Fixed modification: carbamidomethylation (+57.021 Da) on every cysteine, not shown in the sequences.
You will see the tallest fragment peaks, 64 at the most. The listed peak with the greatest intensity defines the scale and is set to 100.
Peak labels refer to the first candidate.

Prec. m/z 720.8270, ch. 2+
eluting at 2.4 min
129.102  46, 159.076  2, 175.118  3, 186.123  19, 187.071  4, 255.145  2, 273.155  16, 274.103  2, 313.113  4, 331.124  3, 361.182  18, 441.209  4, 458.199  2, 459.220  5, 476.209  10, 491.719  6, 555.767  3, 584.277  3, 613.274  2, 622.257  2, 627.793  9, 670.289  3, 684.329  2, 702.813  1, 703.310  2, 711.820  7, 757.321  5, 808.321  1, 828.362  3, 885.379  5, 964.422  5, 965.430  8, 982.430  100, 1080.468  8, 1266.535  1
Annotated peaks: 175.118 y1 | 361.182 y3 | 476.209 y4 | 670.289 y6 | 757.321 y7 | 828.362 y8 | 885.379 y9 | 982.430 y10 | 491.719 y10(2+) | 555.767 y11(2+) | 584.277 y12(2+) | 627.793 y13(2+) | 187.071 b2 | 274.103 b3 | 331.124 b4 | 459.220 b5 | 684.329 b8 | 1080.468 b12 | 1266.535 b14 | 458.199 y4-H2O | 964.422 y10-H2O | 313.113 b4-H2O | 441.209 b5-H2O | 159.076 a2 | 711.820 prec-H2O(2+) | 186.123 internal GK | 255.145 internal SGK-H2O | 273.155 internal SGK
Proposed sequence: GESGKPGASGHN(deam)GER
Reliability: near certain, 99%
Next best: -
Precursor error: +0.4 ppm
Backbone bonds with an ion: 11 of 14
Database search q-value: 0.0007
Source protein: Collagen alpha-1(III) chain (Col3a1, P13941)
Protein's organism: Rattus norvegicus

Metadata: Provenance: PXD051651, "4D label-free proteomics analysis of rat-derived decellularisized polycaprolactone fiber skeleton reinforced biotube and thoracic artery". Sample from Rattus norvegicus. Recorded for this sample: material: decellularized polycaprolactone fiber reinforced biotube. The proteins underwent trypsin digestion. Peptides were fragmented with HCD and the spectra were recorded on Orbitrap Fusion.